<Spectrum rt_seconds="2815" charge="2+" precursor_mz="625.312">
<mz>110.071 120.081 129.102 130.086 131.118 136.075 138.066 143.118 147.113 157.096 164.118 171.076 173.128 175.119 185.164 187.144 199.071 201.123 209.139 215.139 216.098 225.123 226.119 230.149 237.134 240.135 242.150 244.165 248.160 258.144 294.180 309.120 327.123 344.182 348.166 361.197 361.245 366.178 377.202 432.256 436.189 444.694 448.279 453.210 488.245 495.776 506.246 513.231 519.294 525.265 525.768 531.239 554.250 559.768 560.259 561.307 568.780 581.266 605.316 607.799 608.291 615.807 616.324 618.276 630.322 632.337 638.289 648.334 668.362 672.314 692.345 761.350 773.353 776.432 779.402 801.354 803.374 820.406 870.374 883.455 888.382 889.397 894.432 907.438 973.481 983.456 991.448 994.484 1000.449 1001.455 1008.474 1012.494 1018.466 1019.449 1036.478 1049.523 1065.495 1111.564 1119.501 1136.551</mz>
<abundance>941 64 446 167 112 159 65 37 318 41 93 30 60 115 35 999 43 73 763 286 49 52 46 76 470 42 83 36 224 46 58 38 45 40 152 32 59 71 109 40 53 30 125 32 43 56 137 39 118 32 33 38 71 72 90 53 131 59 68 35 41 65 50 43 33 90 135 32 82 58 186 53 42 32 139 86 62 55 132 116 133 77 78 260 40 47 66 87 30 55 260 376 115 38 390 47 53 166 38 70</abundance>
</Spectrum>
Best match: LQNDFAEKER
Posterior probability: 0.90
Modifications: none
Calculated mass: 1248.6099 Da
Intensity explained: 10%
Organism: Mus musculus
Residues the ladder does not order: L1-Q2, A6-E7, K8-E9
Interpreted peaks: 120.08 imm F, 175.12 y(1), 225.12 b(2)-NH3, 242.15 b(2), 432.26 y(3), 453.21 b(4)-H2O, 559.77 y(9)-H2O 2+, 560.26 y(9)-NH3 2+, 632.34 y(5), 779.40 y(6), 894.43 y(7), 991.45 y(8)-NH3, 1008.47 y(8), 1119.50 y(9)-NH3
Probably co-isolated: HVESQGYSLTK [z=2] - 147.11 y(1), 237.13 b(2), 248.16 y(2), 361.25 y(3), 366.18 b(3), 448.28 y(4), 581.27 b(5), 638.29 b(6), 668.36 y(6), 801.35 b(7), 883.46 y(8), 888.38 b(8), 1012.49 y(9), 1111.56 y(10)

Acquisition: Sample species: Mus musculus. Proteolysis: trypsin. Instrument: Orbitrap Exploris 480 (fragmentation by HCD).